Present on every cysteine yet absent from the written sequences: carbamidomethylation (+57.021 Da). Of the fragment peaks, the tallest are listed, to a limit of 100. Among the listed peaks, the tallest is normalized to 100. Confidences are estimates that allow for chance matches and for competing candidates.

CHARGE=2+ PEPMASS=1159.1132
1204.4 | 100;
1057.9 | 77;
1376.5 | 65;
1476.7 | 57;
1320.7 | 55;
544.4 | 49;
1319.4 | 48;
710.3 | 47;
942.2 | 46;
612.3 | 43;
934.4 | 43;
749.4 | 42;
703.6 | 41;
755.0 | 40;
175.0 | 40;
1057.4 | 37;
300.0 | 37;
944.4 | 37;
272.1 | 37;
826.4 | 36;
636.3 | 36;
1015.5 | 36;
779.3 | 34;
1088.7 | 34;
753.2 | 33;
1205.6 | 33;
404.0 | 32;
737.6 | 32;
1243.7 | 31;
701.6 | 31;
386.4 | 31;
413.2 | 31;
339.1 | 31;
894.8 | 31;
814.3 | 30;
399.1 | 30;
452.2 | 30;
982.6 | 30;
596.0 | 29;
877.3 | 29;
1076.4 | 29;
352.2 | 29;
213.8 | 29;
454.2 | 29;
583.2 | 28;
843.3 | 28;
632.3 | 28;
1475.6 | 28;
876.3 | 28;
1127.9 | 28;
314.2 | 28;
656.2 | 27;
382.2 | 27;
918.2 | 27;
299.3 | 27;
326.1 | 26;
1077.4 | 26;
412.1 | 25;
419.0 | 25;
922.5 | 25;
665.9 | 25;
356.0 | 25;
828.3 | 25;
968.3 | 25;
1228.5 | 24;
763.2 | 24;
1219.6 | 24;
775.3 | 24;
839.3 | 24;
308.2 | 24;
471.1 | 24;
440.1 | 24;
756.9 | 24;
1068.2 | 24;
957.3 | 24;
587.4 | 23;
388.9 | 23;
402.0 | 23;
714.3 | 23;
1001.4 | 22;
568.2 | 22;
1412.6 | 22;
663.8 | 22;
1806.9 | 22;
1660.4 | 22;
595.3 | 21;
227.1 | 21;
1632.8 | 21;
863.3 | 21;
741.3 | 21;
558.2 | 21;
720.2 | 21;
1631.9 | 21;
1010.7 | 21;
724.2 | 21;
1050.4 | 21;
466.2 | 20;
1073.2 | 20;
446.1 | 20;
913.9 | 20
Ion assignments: y1 +R = 175.0, y10 = 1057.4, y11 +F = 1204.4, y12 +D = 1319.4, y13 +G = 1376.5, y14 +V = 1475.6, y16 +GV = 1631.9, b2 +IW = 300.0, b3 +L = 413.2, y5-H2O = 583.2, a2 = 272.1, y11 13C = 1205.6, y16 13C = 1632.8
Top candidate: IWLVSSGVVGDFPSGSQVVLDR [probable, 90%]
Chemical formula: C105H165N27O32
Error: +0.2 ppm
Explained intensity: 17%
From protein: Cyclic nucleotide-regulated ABC bacteriocin/lantibiotic exporters (Tery_1352, Q116A9)
Observed mass: 2316.212 Da
Order not shown by the fragments: I1-W2, V4-S6, G7-V8, P13-D21

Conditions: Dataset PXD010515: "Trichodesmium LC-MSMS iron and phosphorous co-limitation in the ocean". The material is from Trichodesmium erythraeum IMS101. Proteolytic enzyme: trypsin. Measurements were performed with Orbitrap Fusion as the instrument. Fragment m/z values are accurate only to about 0.5.